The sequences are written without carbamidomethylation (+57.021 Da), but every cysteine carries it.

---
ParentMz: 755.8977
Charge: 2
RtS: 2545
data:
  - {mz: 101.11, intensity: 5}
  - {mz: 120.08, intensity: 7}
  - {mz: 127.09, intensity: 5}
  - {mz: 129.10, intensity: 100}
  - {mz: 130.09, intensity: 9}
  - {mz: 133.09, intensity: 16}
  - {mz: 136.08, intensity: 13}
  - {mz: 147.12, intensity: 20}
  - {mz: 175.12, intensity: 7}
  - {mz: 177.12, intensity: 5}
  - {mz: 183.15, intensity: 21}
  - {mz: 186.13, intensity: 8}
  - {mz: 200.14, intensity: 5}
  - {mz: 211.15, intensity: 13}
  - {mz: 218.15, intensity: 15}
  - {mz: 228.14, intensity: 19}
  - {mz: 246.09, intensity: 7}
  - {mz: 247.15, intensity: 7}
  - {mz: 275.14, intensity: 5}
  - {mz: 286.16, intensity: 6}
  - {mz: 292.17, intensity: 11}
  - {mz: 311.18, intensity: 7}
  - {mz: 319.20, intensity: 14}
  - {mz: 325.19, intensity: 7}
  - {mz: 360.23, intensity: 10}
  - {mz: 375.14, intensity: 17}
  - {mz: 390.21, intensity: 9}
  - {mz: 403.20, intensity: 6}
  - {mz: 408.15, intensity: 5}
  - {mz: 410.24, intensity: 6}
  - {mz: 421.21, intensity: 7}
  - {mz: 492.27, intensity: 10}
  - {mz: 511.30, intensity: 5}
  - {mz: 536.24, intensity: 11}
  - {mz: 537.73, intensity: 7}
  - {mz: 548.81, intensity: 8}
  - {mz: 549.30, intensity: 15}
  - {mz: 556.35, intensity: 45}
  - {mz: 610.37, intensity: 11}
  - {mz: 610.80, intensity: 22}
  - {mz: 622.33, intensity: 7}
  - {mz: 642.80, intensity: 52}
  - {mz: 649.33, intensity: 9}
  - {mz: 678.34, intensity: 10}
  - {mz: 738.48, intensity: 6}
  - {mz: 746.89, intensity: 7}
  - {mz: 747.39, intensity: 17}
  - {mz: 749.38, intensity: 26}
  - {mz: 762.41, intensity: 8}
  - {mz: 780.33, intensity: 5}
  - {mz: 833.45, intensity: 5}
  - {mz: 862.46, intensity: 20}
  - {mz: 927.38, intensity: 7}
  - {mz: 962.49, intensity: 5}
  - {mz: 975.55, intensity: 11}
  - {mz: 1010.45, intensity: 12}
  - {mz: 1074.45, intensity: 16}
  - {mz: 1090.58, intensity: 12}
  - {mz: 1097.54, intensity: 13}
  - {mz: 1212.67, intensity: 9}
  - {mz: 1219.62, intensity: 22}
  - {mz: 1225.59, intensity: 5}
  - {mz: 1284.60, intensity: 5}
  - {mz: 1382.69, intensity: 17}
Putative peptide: KYEDLLAETETAK (confidence 99%)
Mods: none
Precursor error: +16.3 ppm
Share of listed intensity explained: 49%
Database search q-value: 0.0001
Order not shown by the fragments: T9-E10
Ions assigned:
y1 147.12
y2 218.15
y3 319.20
y5 549.30
y6 678.34
y7 749.38
y8 862.46
y9 975.55
y10 1090.58
y11 1219.62
y12 1382.69
b2 292.17
b3 421.21
b4 536.24
b5 649.33
b6 762.41
b7 833.45
b8 962.49
y1-H2O 129.10
y1-NH3 130.09
y2-H2O 200.14
b2-NH3 275.14
b3-H2O 403.20
a1 101.11
parent-H2O++ 746.89
parent-NH3++ 747.39
internal YED 408.15
immonium Y 136.08
Likely also present: LNPIFM(+15.99)M(+15.99)QDSGAR, charge 2, m/z 756.36; its peaks: y1 175.12, b2 228.14, b3 325.19, y4 390.21, y8 927.38, y9 1074.45, y11 1284.60

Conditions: Conditions of this sample: material: bacterial cells; medium: meat simulation medium; time: exponential growth phase. The digest was prepared with trypsin. Acquired on Q Exactive HF-X with HCD.